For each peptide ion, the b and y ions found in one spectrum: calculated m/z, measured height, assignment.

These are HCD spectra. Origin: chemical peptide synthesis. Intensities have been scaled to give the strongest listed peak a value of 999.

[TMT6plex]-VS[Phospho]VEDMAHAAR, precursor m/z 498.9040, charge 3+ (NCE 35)
175.1190 809 y(1)
227.6297 829 y(4) 2+
246.1561 899 y(2)
263.1483 270 y(5) 2+
317.1932 669 y(3)
328.6685 210 y(6) 2+
329.2386 140 b(1)
386.1819 120 y(7) 2+
454.2521 999 y(4)
496.2370 60 b(2)
525.2892 659 y(5)
595.3054 30 b(3)
656.3297 190 y(6)
724.3480 70 b(4)
771.3566 170 y(7)
839.3749 170 b(5)
900.3992 30 y(8)
970.4154 50 b(6)

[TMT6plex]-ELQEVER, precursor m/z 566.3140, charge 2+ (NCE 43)
175.1190 999 y(1)
304.1616 100 y(2)
359.2128 779 b(1)
403.2299 230 y(3)
472.2969 539 b(2)
532.2725 50 y(4)
600.3555 669 b(3)
660.3311 50 y(5)
729.3980 400 b(4)
773.4152 160 y(6)
828.4664 20 b(5)

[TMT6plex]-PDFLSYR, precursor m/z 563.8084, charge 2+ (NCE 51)
175.1190 509 y(1)
327.2230 10 b(1)
338.1823 80 y(2)
425.2143 50 y(3)
442.2499 999 b(2)
538.2984 30 y(4)
589.3184 220 b(3)
685.3668 100 y(5)
702.4024 30 b(4)

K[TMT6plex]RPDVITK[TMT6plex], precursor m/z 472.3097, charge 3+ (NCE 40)
257.6868 120 b(2) 2+
363.7266 999 b(4) 2+
376.2757 470 y(1)
413.2608 80 b(5) 2+
469.8029 40 b(6) 2+
477.3234 589 y(2)
520.3267 20 b(7) 2+
529.3320 180 y(7) 2+
590.4075 300 y(3)
689.4759 330 y(4)
726.4460 50 b(4)
804.5028 50 y(5)
825.5144 20 b(5)
901.5556 190 y(6)

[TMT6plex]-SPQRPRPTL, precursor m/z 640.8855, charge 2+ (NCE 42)
233.1496 110 y(2)
317.2022 999 b(1)
330.2024 390 y(3)
349.7110 110 b(4) 2+
476.2879 519 b(6) 2+
482.7880 210 y(8) 2+
486.3035 40 y(4)
542.3136 210 b(3)
575.3381 330 b(8) 2+
583.3562 549 y(5)
698.4147 160 b(4)
795.4675 60 b(5)
964.5687 200 y(8)

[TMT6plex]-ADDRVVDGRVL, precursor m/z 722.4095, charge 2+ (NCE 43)
132.1019 30 y(1)
231.1703 160 y(2)
301.2073 100 b(1)
387.2714 30 y(3)
393.7190 30 b(5) 2+
416.2343 460 b(2)
443.2532 30 b(6) 2+
444.2929 999 y(4)
457.2825 130 y(8) 2+
500.7667 220 b(7) 2+
514.7960 140 y(9) 2+
529.2774 20 b(8) 2+
531.2612 310 b(3)
559.3198 80 y(5)
572.3094 20 y(10) 2+
607.3279 90 b(9) 2+
656.8622 90 b(10) 2+
658.3882 60 y(6)
687.3623 70 b(4)
757.4567 50 y(7)
786.4307 30 b(5)
885.4991 40 b(6)
913.5578 10 y(8)
1000.5261 140 b(7)
1028.5847 30 y(9)
1057.5476 20 b(8)

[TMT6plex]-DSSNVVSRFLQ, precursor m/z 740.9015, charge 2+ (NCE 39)
147.0764 37 y(1)
260.1605 25 y(2)
345.1971 447 b(1)
407.2289 18 y(3)
432.2292 86 b(2)
519.2612 80 b(3)
537.7907 294 b(8) 2+
563.3300 37 y(4)
611.3249 61 b(9) 2+
633.3041 613 b(4)
650.3621 104 y(5)
667.8669 86 b(10) 2+
732.3726 999 b(5)
749.4304 86 y(6)
831.4410 288 b(6)
848.4988 67 y(7)
918.4730 86 b(7)
962.5418 61 y(8)
1049.5739 86 y(9)
1136.6058 417 y(10)

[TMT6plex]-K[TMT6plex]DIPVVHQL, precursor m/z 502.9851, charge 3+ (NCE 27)
132.1019 25 y(1)
260.1605 187 y(2)
294.2177 25 b(1) 2+
351.7312 237 b(2) 2+
397.2194 150 y(3)
408.2732 150 b(3) 2+
456.7996 37 b(4) 2+
506.3338 387 b(5) 2+
555.8680 999 b(6) 2+
624.3975 737 b(7) 2+
692.4090 37 y(6)
702.4550 25 b(2)
805.4930 37 y(7)
1110.7288 87 b(6)

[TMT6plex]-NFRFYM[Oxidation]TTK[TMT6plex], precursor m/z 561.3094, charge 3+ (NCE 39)
239.1653 50 y(2) 2+
324.1950 450 b(3) 2+
344.2131 310 b(1)
376.2757 669 y(1)
397.7292 90 b(4) 2+
477.3234 999 y(2)
479.2608 90 b(5) 2+
491.2816 250 b(2)
578.3711 639 y(3)
647.3827 50 b(3)
725.4065 60 y(4)
1306.6451 100 b(8)

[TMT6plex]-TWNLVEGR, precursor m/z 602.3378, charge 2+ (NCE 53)
175.1190 769 y(1)
232.1404 999 y(2)
331.2179 709 b(1)
361.1830 110 y(3)
460.2514 80 y(4)
517.2972 390 b(2)
573.3355 70 y(5)
631.3401 989 b(3)
687.3784 60 y(6)
744.4242 100 b(4)
873.4577 30 y(7)

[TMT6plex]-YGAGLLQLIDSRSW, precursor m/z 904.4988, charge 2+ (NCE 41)
205.0972 60 y(1)
292.1292 130 y(2)
393.2336 170 b(1)
448.2303 30 y(3)
450.2550 170 b(2)
521.2921 150 b(3)
535.2623 999 y(4)
578.3136 280 b(4)
650.2892 60 y(5)
691.3976 430 b(5)
758.9379 30 b(12) 2+
763.3734 30 y(6)
804.4817 230 b(6)
876.4574 50 y(7)
932.5403 250 b(7)
1004.5160 40 y(8)
1045.6244 90 b(8)
1117.6000 30 y(9)
1230.6841 20 y(10)
1273.7354 50 b(10)
1287.7056 30 y(11)
1358.7427 20 y(12)
1415.7642 40 y(13)

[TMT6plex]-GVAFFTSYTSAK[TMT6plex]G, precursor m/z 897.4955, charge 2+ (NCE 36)
287.1917 621 b(1)
386.2601 955 b(2)
433.2972 422 y(2)
457.2972 999 b(3)
504.3343 289 y(3)
591.3663 466 y(4)
604.3656 888 b(4)
692.4140 377 y(5)
751.4340 355 b(5)
852.4817 244 b(6)
855.4774 289 y(6)
859.9796 200 b(12) 2+
939.5137 178 b(7)
942.5094 333 y(7)
1043.5570 400 y(8)
1102.5770 155 b(8)
1190.6255 266 y(9)
1290.6567 111 b(10)
1337.6938 200 y(10)
1408.7310 222 y(11)